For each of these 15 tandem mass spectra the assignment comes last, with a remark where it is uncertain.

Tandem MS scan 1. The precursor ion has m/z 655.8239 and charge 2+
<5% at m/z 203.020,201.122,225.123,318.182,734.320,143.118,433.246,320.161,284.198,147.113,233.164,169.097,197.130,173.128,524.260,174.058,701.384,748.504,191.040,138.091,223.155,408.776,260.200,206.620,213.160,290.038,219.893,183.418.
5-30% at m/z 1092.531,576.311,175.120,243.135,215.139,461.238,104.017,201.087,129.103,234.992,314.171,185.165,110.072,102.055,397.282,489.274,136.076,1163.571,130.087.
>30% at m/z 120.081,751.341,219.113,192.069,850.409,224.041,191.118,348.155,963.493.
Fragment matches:
- 175.120: y1+ +R
- 751.341: y6+
- 850.409: y7+ +V
- 963.493: y8+ +L
- 1092.531: y9+ +E
- 1163.571: y10+ +A
- 219.113: b2+ +FA
- 348.155: b3+ +E
- 461.238: b4+ +L
- 734.320: y6-NH3+
- 191.118: a2+
- 320.161: a3+
- 433.246: a4+
- 173.128: internal SL-CO
- 185.165: internal LV-CO
- 201.087: internal AE
- 201.122: internal SL
- 213.160: internal LV
- 215.139: internal EL-CO
- 225.123: internal EL-H2O
- 243.135: internal EL
- 314.171: internal AEL
- 102.055: imm(E)
- 120.081: imm(F)
Putative peptide: FAELVC[+71.0371]SN[+0.9840]SLR (0.60); or another sequence or form (0.40)

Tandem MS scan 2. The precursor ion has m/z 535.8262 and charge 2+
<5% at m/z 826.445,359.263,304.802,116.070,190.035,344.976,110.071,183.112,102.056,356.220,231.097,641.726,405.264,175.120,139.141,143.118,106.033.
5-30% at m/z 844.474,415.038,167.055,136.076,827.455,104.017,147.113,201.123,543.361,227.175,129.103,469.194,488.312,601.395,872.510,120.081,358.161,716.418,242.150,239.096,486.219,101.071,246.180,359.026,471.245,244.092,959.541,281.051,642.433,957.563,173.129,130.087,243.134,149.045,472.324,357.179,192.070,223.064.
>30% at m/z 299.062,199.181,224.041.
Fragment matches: no ion series assigned
Putative peptide: not identified

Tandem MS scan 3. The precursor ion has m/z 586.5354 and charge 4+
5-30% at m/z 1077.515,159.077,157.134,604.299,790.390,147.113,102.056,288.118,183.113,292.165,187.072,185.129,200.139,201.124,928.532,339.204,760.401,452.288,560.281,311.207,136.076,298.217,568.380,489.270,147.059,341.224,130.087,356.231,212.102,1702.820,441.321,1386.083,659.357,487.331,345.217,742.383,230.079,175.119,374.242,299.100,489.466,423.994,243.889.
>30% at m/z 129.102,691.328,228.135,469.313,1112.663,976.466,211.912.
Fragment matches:
- 147.113: y1+ +K
- 374.242: y3+ +NL
- 489.270: y4+ +D
- 604.299: y5+ +D
- 691.328: y6+ +S
- 790.390: y7+ +V
- 976.466: y9+ +GE
- 1077.515: y10+ +T
- 292.165: b2+ +KY
- 129.102: y1-H2O+
- 130.087: y1-NH3+
- 356.231: y3-H2O+
- 288.118: internal TGE
- 102.056: imm(E)
- 136.076: imm(Y)
Putative peptide: KYKPNMTC[+71.0371]QVTGEVSDDNLK picked at isotope +2 (0.90)

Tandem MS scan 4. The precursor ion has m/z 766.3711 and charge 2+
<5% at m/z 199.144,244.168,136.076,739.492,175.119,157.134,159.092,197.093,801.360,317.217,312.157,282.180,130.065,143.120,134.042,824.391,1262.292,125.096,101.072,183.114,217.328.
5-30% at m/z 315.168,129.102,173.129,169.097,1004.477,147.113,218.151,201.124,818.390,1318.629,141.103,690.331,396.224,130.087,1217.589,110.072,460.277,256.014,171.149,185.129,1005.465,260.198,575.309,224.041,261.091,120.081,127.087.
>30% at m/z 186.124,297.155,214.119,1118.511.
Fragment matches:
- 147.113: y1+ +K
- 218.151: y2+ +A
- 317.217: y3+ +V
- 460.277: y4+ +E(+14.02)
- 575.309: y5+ +D
- 690.331: y6+ +D
- 818.390: y7+ +Q
- 1004.477: y8+ +W
- 1118.511: y9+ +N
- 1217.589: y10+ +V
- 1318.629: y11+ +T
- 214.119: b2+ +NV
- 315.168: b3+ +T
- 129.102: y1-H2O+
- 130.087: y1-NH3+
- 201.124: y2-NH3+
- 801.360: y7-NH3+
- 197.093: b2-NH3+
- 297.155: b3-H2O+
- 396.224: b4-H2O+
- 186.124: a2+
- 101.072: imm(Q)
- 159.092: imm(W)
Putative peptide: NVTVNWQDDE(+14.02)VAK (0.90)

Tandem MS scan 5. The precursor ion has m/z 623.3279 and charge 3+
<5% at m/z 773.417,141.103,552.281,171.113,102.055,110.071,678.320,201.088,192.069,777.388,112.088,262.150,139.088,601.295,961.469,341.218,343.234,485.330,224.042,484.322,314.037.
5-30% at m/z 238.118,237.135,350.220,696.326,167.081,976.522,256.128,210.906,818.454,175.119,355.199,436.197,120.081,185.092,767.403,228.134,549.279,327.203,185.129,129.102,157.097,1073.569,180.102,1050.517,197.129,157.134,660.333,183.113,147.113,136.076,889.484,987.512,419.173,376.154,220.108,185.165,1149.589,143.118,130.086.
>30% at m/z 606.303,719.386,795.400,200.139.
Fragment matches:
- 175.119: y1+ +R
- 262.150: y2+ +S
- 436.197: y3+ +C[+71.0371]
- 549.279: y4+ +I
- 606.303: y5+ +G
- 719.386: y6+ +I
- 818.454: y7+ +V
- 889.484: y8+ +A
- 976.522: y9+ +S
- 1073.569: y10+ +P
- 237.135: b2+ +VH
- 350.220: b3+ +I
- 552.281: b5+ +SN[+0.9840]
- 696.326: b7+ +SG
- 795.400: b8+ +V
- 1050.517: b11+ +PSA
- 1149.589: b12+ +V
- 419.173: y3-NH3+
- 678.320: b7-H2O+
- 777.388: b8-H2O+
- 961.469: b10-H2O+
- 767.403: a8+
- 129.102: internal GV-CO
- 143.118: internal AV-CO
- 157.097: internal GV
- 167.081: internal PS-H2O
- 171.113: internal AV
- 185.092: internal PS
- 197.129: internal VP
- 238.118: internal PSA-H2O
- 256.128: internal PSA
- 341.218: internal AVIG
- 355.199: internal VPSA
- 110.071: imm(H)
- 112.088: imm(R-NH3)
Putative peptide: VHISN[+0.9840]SGVPSAVIGIC[+71.0371]SR (0.90)

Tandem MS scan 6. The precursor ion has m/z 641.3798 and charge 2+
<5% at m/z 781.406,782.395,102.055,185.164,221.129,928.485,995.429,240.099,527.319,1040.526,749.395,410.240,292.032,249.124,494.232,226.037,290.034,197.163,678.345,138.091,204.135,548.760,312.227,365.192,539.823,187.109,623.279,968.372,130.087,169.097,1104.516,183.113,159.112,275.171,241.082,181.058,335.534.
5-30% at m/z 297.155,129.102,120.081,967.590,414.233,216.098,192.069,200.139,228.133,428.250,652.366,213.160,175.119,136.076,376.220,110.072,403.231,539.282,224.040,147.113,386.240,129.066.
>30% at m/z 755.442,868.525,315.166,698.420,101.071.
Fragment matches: no ion series assigned
Putative peptide: unidentified

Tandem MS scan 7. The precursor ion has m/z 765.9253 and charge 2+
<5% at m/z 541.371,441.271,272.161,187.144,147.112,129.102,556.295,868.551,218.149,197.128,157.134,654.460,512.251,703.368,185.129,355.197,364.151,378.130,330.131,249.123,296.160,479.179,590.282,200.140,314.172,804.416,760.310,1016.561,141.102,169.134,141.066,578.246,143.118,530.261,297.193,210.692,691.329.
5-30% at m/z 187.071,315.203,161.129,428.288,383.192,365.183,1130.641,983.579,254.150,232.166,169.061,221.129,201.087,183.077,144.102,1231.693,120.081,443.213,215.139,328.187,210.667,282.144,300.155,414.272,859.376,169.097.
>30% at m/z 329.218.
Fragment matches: no ion series assigned
Putative peptide: no reliable match

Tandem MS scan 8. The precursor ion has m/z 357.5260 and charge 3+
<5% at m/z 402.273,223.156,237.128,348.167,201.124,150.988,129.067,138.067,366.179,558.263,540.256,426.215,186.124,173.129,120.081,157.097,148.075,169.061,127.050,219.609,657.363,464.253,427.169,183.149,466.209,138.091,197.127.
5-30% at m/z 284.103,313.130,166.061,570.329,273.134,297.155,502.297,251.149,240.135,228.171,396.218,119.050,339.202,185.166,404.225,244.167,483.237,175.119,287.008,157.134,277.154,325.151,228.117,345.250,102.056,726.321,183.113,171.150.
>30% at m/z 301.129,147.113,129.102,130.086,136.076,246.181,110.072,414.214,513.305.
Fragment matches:
- 147.113: y1+ +K
- 246.181: y2+ +V
- 345.250: y3+ +V
- 173.129: y3++
- 402.273: y4+ +G
- 513.305: y5+ +E(-18.01)
- 570.329: y6+ +G
- 657.363: y7+ +S
- 301.129: b2+ +YH
- 414.214: b3+ +L
- 558.263: b5+ +SG
- 726.321: b7+ +E(-18.01)G
- 129.102: y1-H2O+
- 130.086: y1-NH3+
- 228.171: y2-H2O+
- 277.154: y6-NH3++
- 483.237: b4-H2O+
- 540.256: b5-H2O+
- 273.134: a2+
- 157.097: internal GV
- 169.061: internal GE(-18.01)
- 183.113: internal LS-H2O
- 201.124: internal LS
- 223.156: internal HL-CO
- 251.149: internal HL
- 325.151: internal GE(-18.01)GV
- 110.072: imm(H)
- 136.076: imm(Y)
Putative peptide: YHLSGE(-18.01)GVVK (0.85); or YHLS(-18.01)GEGVVK (0.05)
The doubt is over which residue is modified.

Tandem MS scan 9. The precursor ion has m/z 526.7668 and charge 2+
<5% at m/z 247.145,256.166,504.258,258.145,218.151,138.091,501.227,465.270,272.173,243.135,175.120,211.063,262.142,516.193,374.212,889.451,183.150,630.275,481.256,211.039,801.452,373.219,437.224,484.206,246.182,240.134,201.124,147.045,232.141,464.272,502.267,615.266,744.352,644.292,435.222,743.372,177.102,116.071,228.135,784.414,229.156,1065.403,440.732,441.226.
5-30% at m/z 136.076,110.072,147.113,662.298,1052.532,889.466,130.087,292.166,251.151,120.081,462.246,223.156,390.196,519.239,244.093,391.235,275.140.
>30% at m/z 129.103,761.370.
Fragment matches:
- 147.113: y1+ +K
- 390.196: y3+ +NE
- 519.239: y4+ +E
- 662.298: y5+ +E(+14.02)
- 761.370: y6+ +V
- 889.466: y7+ +K
- 292.166: b2+ +YK
- 391.235: b3+ +V
- 129.103: y1-H2O+
- 130.087: y1-NH3+
- 258.145: y2-H2O+
- 501.227: y4-H2O+
- 644.292: y5-H2O+
- 744.352: y6-NH3+
- 275.140: b2-NH3+
- 373.219: b3-H2O+
- 374.212: b3-NH3+
- 1052.532: precursor+
- 516.193: internal E(+14.02)ENE
- 136.076: imm(Y)
Putative peptide: YKVE(+14.02)ENEK (0.85); or another sequence or form (0.15)

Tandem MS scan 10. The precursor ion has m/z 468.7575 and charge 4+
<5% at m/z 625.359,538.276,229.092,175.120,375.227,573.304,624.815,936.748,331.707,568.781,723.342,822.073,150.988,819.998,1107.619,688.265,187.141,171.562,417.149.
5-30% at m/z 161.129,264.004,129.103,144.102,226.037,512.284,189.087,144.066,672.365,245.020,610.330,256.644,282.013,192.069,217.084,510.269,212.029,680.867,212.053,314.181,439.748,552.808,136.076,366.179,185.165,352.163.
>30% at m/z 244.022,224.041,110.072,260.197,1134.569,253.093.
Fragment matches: no ion series assigned
Putative peptide: not identified

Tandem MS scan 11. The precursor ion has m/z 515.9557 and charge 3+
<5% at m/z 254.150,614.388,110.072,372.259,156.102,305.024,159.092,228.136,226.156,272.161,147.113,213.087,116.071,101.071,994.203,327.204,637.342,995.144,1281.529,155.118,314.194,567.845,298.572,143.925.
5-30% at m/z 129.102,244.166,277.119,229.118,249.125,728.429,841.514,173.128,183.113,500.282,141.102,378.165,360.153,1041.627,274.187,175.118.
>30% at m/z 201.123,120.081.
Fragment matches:
- 147.113: y1+ +K
- 244.166: y2+ +P
- 372.259: y3+ +K
- 614.388: y5+ +VE(+14.02)
- 728.429: y6+ +N
- 841.514: y7+ +L
- 1041.627: y9+ +TV
- 229.118: b2+ +DL
- 129.102: y1-H2O+
- 226.156: y2-H2O+
- 201.123: a2+
- 228.136: internal LN
- 249.125: internal FE-CO
- 254.150: internal E(+14.02)K-H2O
- 272.161: internal E(+14.02)K
- 277.119: internal FE
- 327.204: internal VLN
- 360.153: internal FET-H2O
- 378.165: internal FET
- 120.081: imm(F)
Putative peptide: DLFETVLNVE(+14.02)KPK (0.85); or another sequence or form (0.15)

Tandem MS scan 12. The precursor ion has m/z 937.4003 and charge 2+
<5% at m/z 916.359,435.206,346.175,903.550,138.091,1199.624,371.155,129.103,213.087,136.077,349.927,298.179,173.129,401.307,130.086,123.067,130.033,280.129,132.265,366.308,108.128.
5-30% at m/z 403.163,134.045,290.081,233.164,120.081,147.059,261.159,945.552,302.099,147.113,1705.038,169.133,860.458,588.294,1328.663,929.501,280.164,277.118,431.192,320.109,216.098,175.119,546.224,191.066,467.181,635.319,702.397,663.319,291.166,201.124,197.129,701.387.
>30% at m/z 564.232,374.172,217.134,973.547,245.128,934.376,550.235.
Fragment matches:
- 134.045: y1+ +D
- 191.066: y2+ +G
- 320.109: y3+ +E
- 467.181: y4+ +F
- 564.232: y5+ +P
- 934.376: y9+
- 261.159: b2+ +FI
- 435.206: b3+ +C[+71.0371]
- 550.235: b4+ +D
- 663.319: b5+ +I
- 302.099: y3-H2O+
- 546.224: y5-H2O+
- 916.359: y9-H2O+
- 233.164: a2+
- 635.319: a5+
- 346.175: internal TPF
- 371.155: internal PDGT
- 374.172: internal PFE
- 403.163: internal IC[+71.0371]D
- 431.192: internal PFEG
- 120.081: imm(F)
- 136.077: imm(Y)
Putative peptide: FIC[+71.0371]DIYNPDGTPFEGD (0.90)

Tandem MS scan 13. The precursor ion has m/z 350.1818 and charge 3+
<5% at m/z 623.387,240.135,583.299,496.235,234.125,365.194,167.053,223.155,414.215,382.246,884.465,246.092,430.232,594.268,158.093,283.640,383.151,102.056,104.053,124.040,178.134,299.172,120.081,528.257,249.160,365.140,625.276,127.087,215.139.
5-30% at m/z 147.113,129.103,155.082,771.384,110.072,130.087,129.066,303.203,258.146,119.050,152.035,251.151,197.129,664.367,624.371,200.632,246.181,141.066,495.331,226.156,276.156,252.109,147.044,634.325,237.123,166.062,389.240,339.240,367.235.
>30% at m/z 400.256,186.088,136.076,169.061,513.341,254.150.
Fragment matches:
- 147.113: y1+ +K
- 276.156: y2+ +E
- 389.240: y3+ +I
- 634.325: y5+ +NM
- 771.384: y6+ +H
- 884.465: y7+ +L
- 414.215: b3+ +YLH
- 528.257: b4+ +N
- 129.103: y1-H2O+
- 130.087: y1-NH3+
- 258.146: y2-H2O+
- 249.160: a2+
- 365.194: internal LHN
- 383.151: internal HNM
- 496.235: internal LHNM
- 102.056: imm(E)
- 104.053: imm(M)
- 110.072: imm(H)
- 136.076: imm(Y)
Putative peptide: YLHNMIEK picked at isotope +1 (0.99)

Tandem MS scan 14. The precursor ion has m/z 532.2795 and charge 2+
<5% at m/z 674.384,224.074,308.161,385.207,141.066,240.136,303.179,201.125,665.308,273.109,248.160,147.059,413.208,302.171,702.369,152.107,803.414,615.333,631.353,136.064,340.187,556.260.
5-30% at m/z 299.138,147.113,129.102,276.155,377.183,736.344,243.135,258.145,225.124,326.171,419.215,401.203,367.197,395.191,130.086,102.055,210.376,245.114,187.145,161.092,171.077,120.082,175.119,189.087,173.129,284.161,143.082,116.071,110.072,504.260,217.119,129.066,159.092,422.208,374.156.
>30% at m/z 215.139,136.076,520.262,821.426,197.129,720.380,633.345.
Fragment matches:
- 147.113: y1+ +K
- 276.155: y2+ +E
- 419.215: y3+ +E(+14.02)
- 520.262: y4+ +T
- 633.345: y5+ +L
- 720.380: y6+ +S
- 821.426: y7+ +T
- 243.135: b2+ +EL
- 129.102: y1-H2O+
- 130.086: y1-NH3+
- 258.145: y2-H2O+
- 401.203: y3-H2O+
- 615.333: y5-H2O+
- 702.369: y6-H2O+
- 803.414: y7-H2O+
- 225.124: b2-H2O+
- 326.171: b3-H2O+
- 413.208: b4-H2O+
- 102.055: a1+
- 215.139: a2+
- 161.092: internal TS-CO
- 171.077: internal TS-H2O
- 173.129: internal SL-CO
- 189.087: internal TS
- 201.125: internal SL
- 217.119: internal TE(+14.02)-CO
- 245.114: internal TE(+14.02)
- 273.109: internal E(+14.02)E
- 284.161: internal LTS-H2O
- 302.171: internal LTS
- 374.156: internal TE(+14.02)E
Putative peptide: ELTSLTE(+14.02)EK (0.90)

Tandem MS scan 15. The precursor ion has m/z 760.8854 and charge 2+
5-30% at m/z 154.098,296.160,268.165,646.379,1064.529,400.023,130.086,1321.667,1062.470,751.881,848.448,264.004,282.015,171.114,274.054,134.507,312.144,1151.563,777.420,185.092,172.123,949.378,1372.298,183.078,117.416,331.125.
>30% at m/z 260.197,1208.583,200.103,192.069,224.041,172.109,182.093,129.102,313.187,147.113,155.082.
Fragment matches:
- 147.113: y1+ +K
- 260.197: y2+ +L
- 646.379: y5+ +KE(+14.02)D
- 777.420: y6+ +M
- 848.448: y7+ +A
- 1064.529: y9+ +TD
- 1151.563: y10+ +S
- 1208.583: y11+ +G
- 1321.667: y12+ +I
- 200.103: b2+ +QA
- 313.187: b3+ +I
- 129.102: y1-H2O+
- 130.086: y1-NH3+
- 182.093: b2-H2O+
- 183.078: b2-NH3+
- 296.160: b3-NH3+
- 172.109: a2+
- 751.881: precursor-H2O++
- 171.114: internal IG
Putative peptide: QAIGSTDAMKE(+14.02)DLK (0.55); or QAIGSTDAMKED(+14.02)LK (0.30); or another sequence or form (0.15)
The doubt is over which residue is modified.

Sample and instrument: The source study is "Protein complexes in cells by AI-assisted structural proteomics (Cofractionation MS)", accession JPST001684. The sample was sourced from Bacillus subtilis subsp. subtilis str. 168. Protein cleavage by trypsin. The data come from Q Exactive.